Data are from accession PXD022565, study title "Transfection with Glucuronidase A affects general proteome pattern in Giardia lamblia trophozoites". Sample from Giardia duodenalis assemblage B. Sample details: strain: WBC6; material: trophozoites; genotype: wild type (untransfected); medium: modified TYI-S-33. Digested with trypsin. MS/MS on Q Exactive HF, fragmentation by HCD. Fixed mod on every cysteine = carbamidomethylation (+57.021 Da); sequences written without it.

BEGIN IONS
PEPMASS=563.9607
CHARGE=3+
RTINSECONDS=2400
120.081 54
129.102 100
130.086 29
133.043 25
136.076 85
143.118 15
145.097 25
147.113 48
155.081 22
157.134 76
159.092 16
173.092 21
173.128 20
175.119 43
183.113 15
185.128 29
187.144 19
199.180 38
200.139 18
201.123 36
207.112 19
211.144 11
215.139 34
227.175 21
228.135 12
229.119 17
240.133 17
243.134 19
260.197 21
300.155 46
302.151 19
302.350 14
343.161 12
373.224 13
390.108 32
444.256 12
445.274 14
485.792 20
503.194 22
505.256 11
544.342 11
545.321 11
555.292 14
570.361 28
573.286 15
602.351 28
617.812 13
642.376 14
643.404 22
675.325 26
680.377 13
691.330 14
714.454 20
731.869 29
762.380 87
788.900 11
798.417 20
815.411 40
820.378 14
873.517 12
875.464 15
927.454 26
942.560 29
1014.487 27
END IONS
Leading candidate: IEKELSDICNDILK, very high
Formula: C72H124N18O26S; Precursor error: -3.1 ppm; Share of listed intensity explained: 33%; Backbone bonds with an ion: 8 of 13; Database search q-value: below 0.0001
Identified fragments: 147.113 y(1), 260.197 y(2), 187.144 y(3)^2, 602.351 y(5), 762.380 y(6), 875.464 y(7), 788.900 y(13)^2, 243.134 b(2), 815.411 b(7), 129.102 y(1)-H2O, 130.086 y(1)-NH3, 215.139 a(2), 343.161 int. NDI, 390.108 int. CND, 503.194 int. DICN, 133.043 imm C(cam)